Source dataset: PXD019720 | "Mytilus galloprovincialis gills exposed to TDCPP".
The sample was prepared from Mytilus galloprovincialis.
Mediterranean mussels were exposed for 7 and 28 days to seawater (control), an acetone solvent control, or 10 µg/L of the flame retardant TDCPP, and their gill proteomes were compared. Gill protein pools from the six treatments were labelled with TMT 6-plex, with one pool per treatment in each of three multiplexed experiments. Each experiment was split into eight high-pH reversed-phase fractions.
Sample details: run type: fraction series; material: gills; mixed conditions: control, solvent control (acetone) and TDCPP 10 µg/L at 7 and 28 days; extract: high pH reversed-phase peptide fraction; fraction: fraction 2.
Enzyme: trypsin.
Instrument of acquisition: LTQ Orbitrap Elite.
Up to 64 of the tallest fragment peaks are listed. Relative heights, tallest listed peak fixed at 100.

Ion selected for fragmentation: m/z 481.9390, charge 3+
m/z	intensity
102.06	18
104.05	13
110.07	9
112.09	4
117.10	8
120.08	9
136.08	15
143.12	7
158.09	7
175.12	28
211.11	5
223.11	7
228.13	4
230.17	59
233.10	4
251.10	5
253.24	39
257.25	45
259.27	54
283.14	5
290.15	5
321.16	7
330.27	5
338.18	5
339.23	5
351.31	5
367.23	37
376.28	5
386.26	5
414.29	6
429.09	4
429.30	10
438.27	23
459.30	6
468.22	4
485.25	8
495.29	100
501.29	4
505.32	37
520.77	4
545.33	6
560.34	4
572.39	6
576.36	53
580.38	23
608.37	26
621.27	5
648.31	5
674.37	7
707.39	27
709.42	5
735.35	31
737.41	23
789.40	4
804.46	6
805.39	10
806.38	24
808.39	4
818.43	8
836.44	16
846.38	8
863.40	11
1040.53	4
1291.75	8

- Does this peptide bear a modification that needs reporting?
  Yes. What should be reported: a TMT 6/10/11-plex tag on the N-terminus and a TMT 6/10/11-plex tag on K8.

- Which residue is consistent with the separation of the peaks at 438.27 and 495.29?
  For a gap of 57.02, the match is glycine (G), with residue mass 57.02.

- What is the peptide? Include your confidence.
  #1 (+229.16)-HAGIEMAK(+229.16)E [99%]

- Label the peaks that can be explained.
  [(102.06, "E immonium"), (104.05, "M immonium"), (110.07, "H immonium"), (230.17, "cleaved tag"), (339.23, "a1+"), (367.23, "b1+"), (438.27, "b2+"), (495.29, "b3+"), (505.32, "y2+"), (560.34, "internal-MAK(+229.16)"), (576.36, "y3+"), (580.38, "a4+"), (608.37, "b4+"), (707.39, "y4+"), (709.42, "a5+"), (737.41, "b5+"), (818.43, "y5-H2O+"), (836.44, "y5+")]

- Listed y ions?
  y2, y3, y4 and y5.

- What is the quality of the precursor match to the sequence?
  Calculation gives m/z 481.9392, hence an error of -0.4 ppm.

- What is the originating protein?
  Uncharacterized protein (MGAL_10B083169, A0A8B6CU91), residues 76 to 84.

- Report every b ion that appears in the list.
  b1, b2, b3, b4 and b5.